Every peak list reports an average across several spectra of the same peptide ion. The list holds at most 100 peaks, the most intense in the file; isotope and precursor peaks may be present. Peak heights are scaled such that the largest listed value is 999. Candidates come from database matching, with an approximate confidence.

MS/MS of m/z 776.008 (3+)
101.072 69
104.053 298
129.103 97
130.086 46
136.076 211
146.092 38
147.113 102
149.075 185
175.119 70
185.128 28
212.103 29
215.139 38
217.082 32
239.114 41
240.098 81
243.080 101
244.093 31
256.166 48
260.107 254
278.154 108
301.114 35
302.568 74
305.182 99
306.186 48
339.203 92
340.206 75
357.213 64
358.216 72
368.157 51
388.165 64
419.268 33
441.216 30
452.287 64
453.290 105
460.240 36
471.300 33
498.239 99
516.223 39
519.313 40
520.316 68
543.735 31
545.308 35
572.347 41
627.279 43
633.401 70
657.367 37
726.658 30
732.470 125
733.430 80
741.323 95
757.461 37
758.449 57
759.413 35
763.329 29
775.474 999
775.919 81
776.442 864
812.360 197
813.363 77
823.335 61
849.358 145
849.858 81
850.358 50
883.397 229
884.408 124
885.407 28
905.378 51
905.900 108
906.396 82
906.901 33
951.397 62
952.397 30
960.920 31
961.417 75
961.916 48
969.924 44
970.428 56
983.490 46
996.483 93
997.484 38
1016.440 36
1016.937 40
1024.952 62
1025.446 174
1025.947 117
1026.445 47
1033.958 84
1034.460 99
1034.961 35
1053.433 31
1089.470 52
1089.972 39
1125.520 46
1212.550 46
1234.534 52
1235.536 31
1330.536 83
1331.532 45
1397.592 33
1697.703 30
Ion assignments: y1 +K = 147.113; y2 +M = 278.154; y3 +Y = 441.216; y4 +G = 498.239; y5 +E = 627.279; y6 +N = 741.323; y7 +A = 812.360; y8 +A = 883.397; y9 +L = 996.483; y10 +E = 1125.520; y11 +S = 1212.550; y15 = 1697.703; y15^2 = 849.358; y16^2 +L = 905.900; y17^2 +Q = 969.924; y18^2 +Q = 1033.958; b2 +MQ = 260.107; b3 +Q = 388.165; b4 +Q = 516.223; b7 +LGD[Cation:Na] = 823.335; b8 +Q = 951.397; b11 +YSE = 1330.536; y1-H2O = 129.103; y1-NH3 = 130.086; y17-H2O^2 = 960.920; y17-NH3^2 = 961.417; y18-H2O^2 = 1024.952; y18-NH3^2 = 1025.446; y19-NH3^2 = 1089.470; b2-NH3 = 243.080; internal LA = 185.128; internal SE = 217.082; internal NE = 244.093; internal LAA = 256.166; internal NEG = 301.114; imm Q = 101.072; imm M = 104.053; imm Y = 136.076; y7 iso1 = 813.363; y15^2 iso1 = 849.858; y15^2 iso2 = 850.358; y8 iso1 = 884.408; y8 iso2 = 885.407; y16^2 iso1 = 906.396; y16^2 iso2 = 906.901; b8 iso1 = 952.397; y17-NH3^2 iso1 = 961.916; y17^2 iso1 = 970.428; y9 iso1 = 997.484; y18-NH3^2 iso1 = 1025.947; y18-NH3^2 iso2 = 1026.445; y18^2 iso1 = 1034.460; y18^2 iso2 = 1034.961; y19-NH3^2 iso1 = 1089.972; b11 iso1 = 1331.532
Putative peptide: MQQQLGDQYSELAANEGYMK, carrying a sodium ion in place of a proton (+21.982 Da) at an undetermined site (0.99)

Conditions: Source species: Escherichia coli. These are HCD spectra.